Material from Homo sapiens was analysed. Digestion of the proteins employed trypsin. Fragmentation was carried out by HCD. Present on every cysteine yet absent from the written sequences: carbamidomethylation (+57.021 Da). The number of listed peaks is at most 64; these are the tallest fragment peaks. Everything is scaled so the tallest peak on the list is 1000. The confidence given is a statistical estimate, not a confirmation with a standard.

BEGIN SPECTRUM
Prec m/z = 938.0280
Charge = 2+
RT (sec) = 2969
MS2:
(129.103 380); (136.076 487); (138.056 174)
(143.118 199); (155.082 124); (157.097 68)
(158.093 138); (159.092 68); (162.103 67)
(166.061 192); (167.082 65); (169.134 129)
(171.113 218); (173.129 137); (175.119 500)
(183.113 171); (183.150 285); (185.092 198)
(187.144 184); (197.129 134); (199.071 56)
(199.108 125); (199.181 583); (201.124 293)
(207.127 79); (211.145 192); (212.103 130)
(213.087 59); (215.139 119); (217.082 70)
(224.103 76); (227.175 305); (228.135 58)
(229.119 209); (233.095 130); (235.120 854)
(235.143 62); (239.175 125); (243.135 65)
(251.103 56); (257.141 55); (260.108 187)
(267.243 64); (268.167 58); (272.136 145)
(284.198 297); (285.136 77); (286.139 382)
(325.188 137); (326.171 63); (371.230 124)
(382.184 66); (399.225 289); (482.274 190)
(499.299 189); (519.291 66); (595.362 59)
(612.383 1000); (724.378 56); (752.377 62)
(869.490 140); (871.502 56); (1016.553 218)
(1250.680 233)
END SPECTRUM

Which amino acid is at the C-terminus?
Arginine (R)

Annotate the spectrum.
- y1 +R, 175.12
- y4 +PLN, 499.30
- y5 +L, 612.38
- y8 +AAD, 869.49
- y9 +F, 1016.55
- b2 +LI, 227.18
- b3 +G, 284.20
- y1-NH3, 158.09
- y2-NH3, 272.14
- y4-NH3, 482.27
- y5-NH3, 595.36
- a2, 199.18
- internal-GLD, 286.14
- internal-PLN, 325.19
- internal-DIP, 326.17
- internal-IGLD, 399.23

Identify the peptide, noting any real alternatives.
LIGLDIPHFAADLPLNR [very high]

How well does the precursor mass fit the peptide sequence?
A theoretical m/z of 938.0280 puts the error at 0.0 ppm.

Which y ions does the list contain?
y1, y4, y5, y8 and y9.

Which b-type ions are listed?
b2 and b3.